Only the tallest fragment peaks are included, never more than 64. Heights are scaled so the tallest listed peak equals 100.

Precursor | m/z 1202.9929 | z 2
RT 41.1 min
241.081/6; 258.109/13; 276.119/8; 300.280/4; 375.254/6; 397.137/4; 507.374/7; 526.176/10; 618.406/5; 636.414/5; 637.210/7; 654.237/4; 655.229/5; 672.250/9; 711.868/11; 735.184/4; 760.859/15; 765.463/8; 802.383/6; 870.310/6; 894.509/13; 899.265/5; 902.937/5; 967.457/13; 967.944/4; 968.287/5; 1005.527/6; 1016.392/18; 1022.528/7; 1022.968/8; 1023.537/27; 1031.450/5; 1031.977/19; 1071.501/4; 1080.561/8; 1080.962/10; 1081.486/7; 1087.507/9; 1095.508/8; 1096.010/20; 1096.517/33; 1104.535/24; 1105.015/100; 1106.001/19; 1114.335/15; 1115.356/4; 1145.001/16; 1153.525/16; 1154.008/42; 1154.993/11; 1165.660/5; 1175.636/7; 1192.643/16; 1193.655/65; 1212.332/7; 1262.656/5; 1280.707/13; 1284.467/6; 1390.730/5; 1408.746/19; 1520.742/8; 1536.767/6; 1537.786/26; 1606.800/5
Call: K(+4)LEK(+4)EEEEGISQES(ph)S(ph)EEEQ - 0.99
Modifications: a SILAC label on K1, a SILAC label on K4, phosphorylation on S14 and phosphorylation on S15; Elemental formula: C90H139[2H]8N23O49P2; Intensity explained: 43%; Bonds covered: 12 of 18; From protein: High mobility group protein HMG-I/HMG-Y (HMGA1, P17096); Residues the ladder does not order: K1-E3, S14-E17, E18-Q19
Ion assignments:
* 258.11 = y2-H2O
* 276.12 = y2
* 375.25 = b3
* 507.37 = b4
* 618.41 = b5-H2O
* 636.41 = b5
* 765.46 = b6
* 894.51 = b7
* 899.27 = y7-H3PO4
* 1005.53 = b8-H2O
* 1023.54 = b8
* 1080.56 = b9
* 1080.96 = b18-H3PO4 2+
* 1114.34 = y9-H3PO4
* 1154.01 = p-H3PO4 2+
* 1165.66 = a10
* 1175.64 = b10-H2O
* 1193.66 = b10
* 1212.33 = y9
* 1262.66 = b11-H2O
* 1280.71 = b11
* 1284.47 = y11-H3PO4
* 1390.73 = b12-H2O
* 1408.75 = b12
* 1520.74 = b13-NH3
* 1537.79 = b13
* 1606.80 = b14-H3PO4

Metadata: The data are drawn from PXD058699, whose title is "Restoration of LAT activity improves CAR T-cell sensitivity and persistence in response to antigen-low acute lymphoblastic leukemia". The sample is from Homo sapiens. Cleavage enzyme: trypsin. Fragmentation by HCD; spectra measured on Q Exactive HF-X.